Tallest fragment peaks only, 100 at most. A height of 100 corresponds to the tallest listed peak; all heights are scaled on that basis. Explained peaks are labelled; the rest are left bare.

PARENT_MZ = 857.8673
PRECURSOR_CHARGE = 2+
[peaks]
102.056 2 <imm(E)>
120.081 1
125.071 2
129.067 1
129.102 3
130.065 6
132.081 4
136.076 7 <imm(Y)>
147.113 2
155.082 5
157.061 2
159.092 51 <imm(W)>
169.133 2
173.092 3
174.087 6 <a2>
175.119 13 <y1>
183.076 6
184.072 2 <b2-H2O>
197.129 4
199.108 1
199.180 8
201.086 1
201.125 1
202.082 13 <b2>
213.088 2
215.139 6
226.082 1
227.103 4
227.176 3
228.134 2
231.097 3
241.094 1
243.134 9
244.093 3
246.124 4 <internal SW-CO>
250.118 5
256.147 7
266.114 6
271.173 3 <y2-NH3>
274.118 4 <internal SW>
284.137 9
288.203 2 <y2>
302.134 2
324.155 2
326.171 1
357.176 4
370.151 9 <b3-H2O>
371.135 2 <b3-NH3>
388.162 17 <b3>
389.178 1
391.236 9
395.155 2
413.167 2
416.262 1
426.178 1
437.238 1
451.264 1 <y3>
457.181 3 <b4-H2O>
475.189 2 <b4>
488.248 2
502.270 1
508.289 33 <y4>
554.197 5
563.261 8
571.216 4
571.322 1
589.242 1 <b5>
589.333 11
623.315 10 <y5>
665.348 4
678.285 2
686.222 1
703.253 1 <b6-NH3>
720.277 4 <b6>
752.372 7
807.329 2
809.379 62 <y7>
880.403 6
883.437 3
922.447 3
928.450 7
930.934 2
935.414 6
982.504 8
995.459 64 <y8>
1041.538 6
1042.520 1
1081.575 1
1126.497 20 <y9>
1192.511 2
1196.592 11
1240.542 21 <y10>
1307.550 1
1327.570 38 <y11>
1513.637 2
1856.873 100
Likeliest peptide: NSWSNMWGEDGYIR [0.99]
PTMs: none; Molecular formula: C75H103N21O24S; Calculated monoisotopic mass: 1713.7206 Da; Mass error: -0.3 ppm; Intensity explained: 53%; Cleavages seen: 11 of 13; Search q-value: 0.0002; Order not shown by the fragments: N1-S2, G8-E9

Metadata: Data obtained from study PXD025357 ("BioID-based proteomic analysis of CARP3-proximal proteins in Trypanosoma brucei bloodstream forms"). Taxonomy: Trypanosoma brucei. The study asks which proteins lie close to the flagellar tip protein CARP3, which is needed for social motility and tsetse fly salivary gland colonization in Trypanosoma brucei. Recorded for this sample: material: cells; time: bloodstream form. Digested with trypsin. Measurements were performed with Q Exactive as the instrument. Fragment m/z values are singly charged equivalents where a charge could be assigned, and as recorded otherwise.